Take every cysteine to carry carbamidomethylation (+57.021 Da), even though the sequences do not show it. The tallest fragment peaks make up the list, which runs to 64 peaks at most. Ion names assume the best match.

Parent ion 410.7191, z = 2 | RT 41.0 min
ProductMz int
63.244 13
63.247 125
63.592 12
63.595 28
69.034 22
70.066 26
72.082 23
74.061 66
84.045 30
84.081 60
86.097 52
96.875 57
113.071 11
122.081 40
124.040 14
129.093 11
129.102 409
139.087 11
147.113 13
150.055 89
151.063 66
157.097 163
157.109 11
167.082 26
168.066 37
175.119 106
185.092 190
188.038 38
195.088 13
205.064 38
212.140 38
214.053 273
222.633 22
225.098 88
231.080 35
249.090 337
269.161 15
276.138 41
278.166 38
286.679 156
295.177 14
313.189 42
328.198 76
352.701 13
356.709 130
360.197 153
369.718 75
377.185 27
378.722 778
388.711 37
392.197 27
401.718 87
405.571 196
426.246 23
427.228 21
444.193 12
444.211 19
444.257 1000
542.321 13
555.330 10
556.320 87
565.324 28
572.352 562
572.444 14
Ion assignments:
444.257,y4
378.722,precursor-CH4SO^2
572.352,y5
249.090,b2
185.092,b2-CH4SO
286.679,y5^2
360.197,y6^2
175.119,y1
401.718,precursor-H2O^2
328.198,y6-CH4SO^2
74.061,a1
84.081,imm K-NH3
313.189,b3-CH4SO
276.138,int M(ox)K
278.166,y5-NH3^2
231.080,b2-H2O
377.185,b3
70.066,imm P
426.246,y4-H2O
222.633,y4^2
427.228,y4-NH3
157.109,y1-H2O
555.330,y5-NH3
Top candidate: TM(ox)KPTAR
Estimated confidence: medium, 80%
Precursor neutral mass: 819.424 Da

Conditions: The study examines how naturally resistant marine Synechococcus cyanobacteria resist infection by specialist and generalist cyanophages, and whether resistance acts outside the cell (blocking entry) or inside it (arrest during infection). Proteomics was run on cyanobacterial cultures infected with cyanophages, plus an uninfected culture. The sample: organism: Synechococcus; treatment: cyanophage infection. Proteolysis was carried out with trypsin. Fragment spectra were generated by HCD and measured on Q Exactive.